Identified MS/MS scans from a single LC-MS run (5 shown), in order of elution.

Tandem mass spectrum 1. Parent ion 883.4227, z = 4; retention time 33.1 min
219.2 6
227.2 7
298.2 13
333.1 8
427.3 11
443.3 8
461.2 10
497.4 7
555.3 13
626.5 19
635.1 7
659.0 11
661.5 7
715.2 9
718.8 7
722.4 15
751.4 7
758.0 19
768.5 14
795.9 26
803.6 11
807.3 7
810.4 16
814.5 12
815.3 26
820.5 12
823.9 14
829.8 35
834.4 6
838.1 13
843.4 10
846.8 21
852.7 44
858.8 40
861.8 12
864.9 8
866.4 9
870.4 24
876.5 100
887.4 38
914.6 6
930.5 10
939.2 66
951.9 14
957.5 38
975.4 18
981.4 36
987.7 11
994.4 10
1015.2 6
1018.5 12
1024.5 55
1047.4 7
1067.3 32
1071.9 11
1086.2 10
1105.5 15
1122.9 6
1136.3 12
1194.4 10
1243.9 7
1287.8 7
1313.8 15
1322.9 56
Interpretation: RPENPKPQDGKETKAAEPPAENTSAPEAEQGGAE
Confidence in the match: confident, 99%
Mods: none
Elemental formula: C146H232N44O58
Calculated mass: 3529.6557 Da
Explained intensity: 55%
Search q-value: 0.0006
Order taken from the database: R1-N4, P5-K6, P7-K14, A15-E17, P19-A20, A33-E34
Matched peaks: y2 at 219.2 | y4 at 333.1 | y5-H2O at 443.3 | y5 at 461.2 | b4 at 497.4 | b17^3 at 626.5 | b18^3 at 659.0 | y7 at 661.5 | b6 at 722.4 | b21^3 at 758.0 | b22^3 at 795.9 | b14^2 at 803.6 | b23^3 at 829.8 | b24^3 at 858.8 | y9-NH3 at 870.4 | y9 at 887.4 | b26^3 at 914.6 | b17^2 at 939.2 | b27^3 at 957.5 | b28^3 at 981.4 | b18^2 at 987.7 | b29^3 at 1024.5 | b30^3 at 1067.3 | b20^2 at 1071.9 | b31^3 at 1086.2 | b21^2 at 1136.3 | b23^2 at 1243.9 | b25-H2O^2 at 1313.8 | b25^2 at 1322.9

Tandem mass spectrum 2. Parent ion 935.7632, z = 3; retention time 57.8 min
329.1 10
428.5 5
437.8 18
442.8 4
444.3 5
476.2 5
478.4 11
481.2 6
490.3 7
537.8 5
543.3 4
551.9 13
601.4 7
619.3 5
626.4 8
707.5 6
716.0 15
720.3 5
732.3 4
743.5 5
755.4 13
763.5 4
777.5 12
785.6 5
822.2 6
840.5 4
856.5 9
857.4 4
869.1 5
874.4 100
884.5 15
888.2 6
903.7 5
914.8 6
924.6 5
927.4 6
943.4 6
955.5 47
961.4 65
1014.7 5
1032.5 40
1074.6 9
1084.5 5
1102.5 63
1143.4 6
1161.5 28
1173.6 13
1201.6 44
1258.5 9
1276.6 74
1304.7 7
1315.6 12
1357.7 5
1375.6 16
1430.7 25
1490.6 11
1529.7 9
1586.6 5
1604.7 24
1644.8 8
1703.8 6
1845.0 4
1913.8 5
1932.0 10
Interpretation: VNNRAAEEAFVNDVDEASPGTEWER
Confidence in the match: confident, 99%
Mods: none
Elemental formula: C118H177N35O45
Calculated mass: 2804.2638 Da
Explained intensity: 86%
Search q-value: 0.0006
Order taken from the database: V1-A6, W23-R25
Matched peaks: y7^2 at 437.8 | b8^2 at 442.8 | b9^2 at 478.4 | y8^2 at 481.2 | y3 at 490.3 | b10^2 at 551.9 | y4 at 619.3 | b6 at 626.4 | b13^2 at 716.0 | y5 at 720.3 | b7 at 755.4 | y6 at 777.5 | a8 or y7-H2O at 856.5 | y7 at 874.4 | b8 at 884.5 | y8-H2O at 943.4 | b9 at 955.5 | y8 at 961.4 | y9 at 1032.5 | a10 at 1074.6 | b10-H2O at 1084.5 | b10 at 1102.5 | y10-H2O at 1143.4 | y10 at 1161.5 | a11 at 1173.6 | b11 at 1201.6 | y11-H2O at 1258.5 | y11 at 1276.6 | b12 at 1315.6 | y12-H2O at 1357.7 | y12 at 1375.6 | b13 at 1430.7 | y13 at 1490.6 | b14 at 1529.7 | y14-H2O at 1586.6 | y14 at 1604.7 | b15 at 1644.8 | y15 at 1703.8 | b17 at 1845.0 | b18-H2O at 1913.8 | b18 at 1932.0

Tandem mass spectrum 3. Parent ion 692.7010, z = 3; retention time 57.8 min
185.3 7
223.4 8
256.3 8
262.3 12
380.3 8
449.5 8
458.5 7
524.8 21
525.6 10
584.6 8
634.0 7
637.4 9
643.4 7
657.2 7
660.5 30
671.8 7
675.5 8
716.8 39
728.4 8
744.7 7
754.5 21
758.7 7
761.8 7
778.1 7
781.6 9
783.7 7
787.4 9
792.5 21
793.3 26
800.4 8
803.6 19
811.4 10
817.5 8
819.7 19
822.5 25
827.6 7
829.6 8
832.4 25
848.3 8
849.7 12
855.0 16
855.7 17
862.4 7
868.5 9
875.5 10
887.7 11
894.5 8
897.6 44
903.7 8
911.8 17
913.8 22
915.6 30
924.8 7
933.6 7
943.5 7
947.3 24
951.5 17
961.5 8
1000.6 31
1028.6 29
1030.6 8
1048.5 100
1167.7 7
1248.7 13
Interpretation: YRILNPASIPEGQFIDSR
Confidence in the match: fairly confident, 90%
Mods: none
Elemental formula: C93H146N26O28
Calculated mass: 2075.0800 Da
Explained intensity: 37%
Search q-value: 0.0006
Order taken from the database: Y1-A7, G12-Q13, F14-D16, S17-R18
Matched peaks: y2 at 262.3 | b8^2 at 458.5 | y9^2 at 524.8 | y5 at 637.4 | b5-NH3 at 643.4 | y12^2 or b5 at 660.5 | y7 at 822.5 | b8-H2O at 897.6 | b8 at 915.6 | y8 at 951.5 | b9 at 1028.6 | y9-H2O at 1030.6 | y9 at 1048.5 | y11 at 1248.7

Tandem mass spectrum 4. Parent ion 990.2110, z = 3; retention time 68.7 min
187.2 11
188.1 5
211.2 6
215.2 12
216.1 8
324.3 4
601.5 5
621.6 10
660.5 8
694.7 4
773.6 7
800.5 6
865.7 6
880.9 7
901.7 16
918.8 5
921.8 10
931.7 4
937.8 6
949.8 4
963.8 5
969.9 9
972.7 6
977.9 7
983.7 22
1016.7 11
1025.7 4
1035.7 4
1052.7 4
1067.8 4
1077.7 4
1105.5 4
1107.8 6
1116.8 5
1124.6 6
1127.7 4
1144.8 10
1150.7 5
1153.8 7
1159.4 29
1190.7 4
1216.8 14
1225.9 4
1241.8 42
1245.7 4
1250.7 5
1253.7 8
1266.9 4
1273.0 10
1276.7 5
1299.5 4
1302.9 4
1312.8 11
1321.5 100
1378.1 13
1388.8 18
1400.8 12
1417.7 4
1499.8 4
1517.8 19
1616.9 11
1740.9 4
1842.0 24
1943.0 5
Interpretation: TIIPLISQC[Carbamidomethyl]TPKVEFPQDQLTTLIGR
Confidence in the match: confident, 99%
Mods: carbamidomethylation on C9
Elemental formula: C133H222N34O40S
Calculated mass: 2967.6103 Da
Explained intensity: 60%
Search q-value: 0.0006
Order taken from the database: T1-I2, S7-C9, P11-K12, T21-R26
Matched peaks: a2 at 187.2 | b2 at 215.2 | y11^2 at 621.6 | y6 at 660.5 | y7 at 773.6 | y8 at 901.7 | y16^2 at 921.8 | y9 at 1016.7 | b18-H2O^2 at 1025.7 | y10 at 1144.8 | y20-H2O^2 at 1150.7 | y20^2 at 1159.4 | y11 at 1241.8 | y22^2 at 1273.0 | y23^2 at 1321.5 | y24^2 at 1378.1 | y12 at 1388.8 | y13-H2O at 1499.8 | y13 at 1517.8 | y14 at 1616.9 | y16 at 1842.0 | y17 at 1943.0

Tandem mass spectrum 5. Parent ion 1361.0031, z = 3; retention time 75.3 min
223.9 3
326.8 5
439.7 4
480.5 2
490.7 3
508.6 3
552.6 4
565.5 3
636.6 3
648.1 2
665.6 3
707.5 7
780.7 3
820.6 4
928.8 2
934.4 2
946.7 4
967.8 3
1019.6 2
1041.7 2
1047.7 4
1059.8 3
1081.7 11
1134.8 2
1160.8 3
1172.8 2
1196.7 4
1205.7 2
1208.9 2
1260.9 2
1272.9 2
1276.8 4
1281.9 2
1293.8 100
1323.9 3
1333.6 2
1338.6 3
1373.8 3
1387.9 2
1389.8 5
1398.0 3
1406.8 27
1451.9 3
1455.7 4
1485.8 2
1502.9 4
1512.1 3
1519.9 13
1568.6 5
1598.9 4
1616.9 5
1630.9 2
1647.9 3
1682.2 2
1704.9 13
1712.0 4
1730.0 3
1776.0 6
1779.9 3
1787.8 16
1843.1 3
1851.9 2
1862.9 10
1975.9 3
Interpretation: SYEGAPLDILIDQGKDDQFLSAGQLLPDNFIAAC[Carbamidomethyl]TER
Confidence in the match: confident, 99%
Mods: carbamidomethylation on C34
Elemental formula: C179H278N46O61S
Calculated mass: 4079.9786 Da
Explained intensity: 73%
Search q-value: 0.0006
Order taken from the database: S1-E3, G4-A5, P6-I9, D12-L20, C34-R37
Matched peaks: y4 at 565.5 | y5 at 636.6 | y6 at 707.5 | y7 at 820.6 | b9-H2O at 928.8 | b9 at 946.7 | y8 at 967.8 | b10 at 1059.8 | y9 at 1081.7 | b11 at 1172.8 | y10 at 1196.7 | b23-H2O^2 at 1208.9 | b24-H2O^2 at 1272.9 | y11-NH3 at 1276.8 | y11 at 1293.8 | b25^2 at 1338.6 | a13 at 1387.9 | y12-NH3 at 1389.8 | y12 at 1406.8 | y27^2 at 1512.1 | y13 at 1519.9 | y28^2 at 1568.6 | y14-NH3 at 1630.9 | y14 at 1647.9 | y15 at 1704.9 | y16 at 1776.0 | y32^2 at 1787.8 | y34^2 at 1851.9 | y17 at 1862.9

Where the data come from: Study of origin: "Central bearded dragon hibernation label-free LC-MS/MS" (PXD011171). The analysed material came from Pogona vitticeps. The study profiles transcriptome and proteome changes across the hibernation season in a reptile, the central bearded dragon. Brain, heart and skeletal muscle were taken from three male animals per time point; proteomics compared late hibernation with 2 months post-arousal using label-free quantification. The enzyme used for digestion was trypsin. The experiment used Orbitrap Fusion Lumos as its mass spectrometer. Fragment masses are of low resolution, good to about 0.5 m/z.